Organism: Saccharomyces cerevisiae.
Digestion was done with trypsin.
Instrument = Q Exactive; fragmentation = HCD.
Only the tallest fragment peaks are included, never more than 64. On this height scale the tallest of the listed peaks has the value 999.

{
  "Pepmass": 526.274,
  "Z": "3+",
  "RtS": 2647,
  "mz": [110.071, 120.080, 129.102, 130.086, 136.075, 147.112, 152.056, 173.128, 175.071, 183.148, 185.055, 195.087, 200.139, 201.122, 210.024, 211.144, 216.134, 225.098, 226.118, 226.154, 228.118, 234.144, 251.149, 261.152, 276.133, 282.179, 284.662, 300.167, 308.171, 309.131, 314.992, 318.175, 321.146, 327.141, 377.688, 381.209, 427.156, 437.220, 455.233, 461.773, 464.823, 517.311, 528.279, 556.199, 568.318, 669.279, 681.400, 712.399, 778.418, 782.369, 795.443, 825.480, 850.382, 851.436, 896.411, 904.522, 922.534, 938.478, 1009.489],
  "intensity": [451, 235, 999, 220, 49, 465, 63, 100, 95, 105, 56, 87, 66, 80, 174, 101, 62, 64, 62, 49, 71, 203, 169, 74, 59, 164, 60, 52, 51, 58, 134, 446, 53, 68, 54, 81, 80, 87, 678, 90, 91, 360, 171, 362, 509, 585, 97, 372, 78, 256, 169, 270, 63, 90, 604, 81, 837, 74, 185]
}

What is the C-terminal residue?
That is lysine (K).

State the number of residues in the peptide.
14 residues.

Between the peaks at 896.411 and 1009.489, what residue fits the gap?
With a residue mass of 113.084, leucine or isoleucine (L/I) matches the gap of 113.078.

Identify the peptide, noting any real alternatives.
DSSHELLNILHGNK, probability 99%

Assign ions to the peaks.
110.071: H immonium, 129.102: y1-H2O, 130.086: y1-NH3, 147.112: y1, 175.071: a2, 185.055: b2-H2O, 195.087: int(HG), 225.098: int(SH), 228.118: y4++, 251.149: int(LH), 261.152: y2, 284.662: y5++, 300.167: y3-H2O, 308.171: int(LHG), 309.131: int(HGN), 318.175: y3, 427.156: b4, 437.220: y4-H2O, 455.233: y4, 556.199: b5, 568.318: y5, 669.279: b6, 681.400: y6, 778.418: y7-NH3, 782.369: b7, 795.443: y7, 896.411: b8, 1009.489: b9